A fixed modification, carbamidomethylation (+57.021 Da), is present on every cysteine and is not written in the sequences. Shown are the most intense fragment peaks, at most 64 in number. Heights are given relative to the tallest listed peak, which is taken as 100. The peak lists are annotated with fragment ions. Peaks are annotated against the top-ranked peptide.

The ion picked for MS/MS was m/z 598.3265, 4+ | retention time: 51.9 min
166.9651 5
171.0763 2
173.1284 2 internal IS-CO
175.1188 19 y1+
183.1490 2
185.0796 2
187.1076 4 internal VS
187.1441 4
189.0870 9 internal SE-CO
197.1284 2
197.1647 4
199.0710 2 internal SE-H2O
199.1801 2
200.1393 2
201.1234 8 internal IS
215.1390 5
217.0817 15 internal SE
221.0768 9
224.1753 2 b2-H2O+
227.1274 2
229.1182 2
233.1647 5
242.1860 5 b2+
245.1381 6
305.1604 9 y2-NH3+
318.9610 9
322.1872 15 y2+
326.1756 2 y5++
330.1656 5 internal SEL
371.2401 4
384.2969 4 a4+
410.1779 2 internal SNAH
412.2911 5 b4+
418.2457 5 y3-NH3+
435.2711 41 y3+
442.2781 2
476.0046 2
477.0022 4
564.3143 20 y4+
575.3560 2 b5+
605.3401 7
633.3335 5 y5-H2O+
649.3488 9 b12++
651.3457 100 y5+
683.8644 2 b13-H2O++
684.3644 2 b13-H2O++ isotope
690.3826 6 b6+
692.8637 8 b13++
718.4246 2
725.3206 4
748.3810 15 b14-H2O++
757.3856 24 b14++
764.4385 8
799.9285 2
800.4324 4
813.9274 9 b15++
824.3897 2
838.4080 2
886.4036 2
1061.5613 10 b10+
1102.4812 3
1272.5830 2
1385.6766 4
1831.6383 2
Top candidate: KIAVYDVSNAHVSELISEIFR, probability 99%
PTMs: none | Theoretical neutral mass: 2389.2642 Da | Share of listed intensity explained: 75% | Backbone bonds with an ion: 14 of 20 | Precursor neutral mass: 2389.277 Da | Residues whose order the peaks leave open: K1-I2, A3-V4, V7-A10, H11-V12

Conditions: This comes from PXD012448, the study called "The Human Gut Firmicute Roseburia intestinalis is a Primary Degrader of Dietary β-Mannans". The sample was prepared from Roseburia intestinalis L1-82. Sample details: strain: L1-82; genome: PRJNA30005; medium: YCFA with 0.5% acetylated galactoglucomannan; time: mid-exponential phase. Proteolytic enzyme: trypsin. Instrument and fragmentation method: Q Exactive, HCD.